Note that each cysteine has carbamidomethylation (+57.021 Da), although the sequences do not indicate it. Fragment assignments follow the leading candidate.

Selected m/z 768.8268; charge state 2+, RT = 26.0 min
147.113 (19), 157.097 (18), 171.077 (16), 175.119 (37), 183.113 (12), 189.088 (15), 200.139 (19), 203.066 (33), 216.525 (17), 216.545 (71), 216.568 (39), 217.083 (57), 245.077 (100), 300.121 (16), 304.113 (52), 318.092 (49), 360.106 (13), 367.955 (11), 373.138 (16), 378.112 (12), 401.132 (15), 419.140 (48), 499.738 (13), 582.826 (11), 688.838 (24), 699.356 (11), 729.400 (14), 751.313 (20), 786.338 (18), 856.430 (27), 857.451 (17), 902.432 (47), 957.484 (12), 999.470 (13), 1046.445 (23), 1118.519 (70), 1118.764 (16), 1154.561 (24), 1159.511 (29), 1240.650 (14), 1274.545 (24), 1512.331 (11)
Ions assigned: 203.066: b2 | 245.077: y2-H2O | 318.092: b3 | 360.106: y3-H2O | 378.112: y3 | 401.132: b4-H2O | 419.140: b4 | 751.313: y6 | 786.338: b7 | 1046.445: b9 | 1118.519: y9 | 1274.545: b11
Ranked matches:
- SDDTPNRPYLDED 99%
Formula: C63H93N17O28
Mass error: +0.9 ppm
Cleavage: one end was not made by the enzyme
Residues the ladder does not order: S1-D2, P5-R7, P8-Y9, E12-D13

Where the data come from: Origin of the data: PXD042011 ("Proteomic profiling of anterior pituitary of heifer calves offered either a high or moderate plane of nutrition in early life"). Biological source: Bos taurus. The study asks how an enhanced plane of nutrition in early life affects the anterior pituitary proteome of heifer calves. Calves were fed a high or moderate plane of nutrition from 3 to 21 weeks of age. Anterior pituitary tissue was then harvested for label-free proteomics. Recorded for this sample: material: anterior pituitary; time: 21 weeks of age. Digestion of the proteins employed trypsin. The mass spectrometer used was Q Exactive HF, with HCD as the fragmentation method.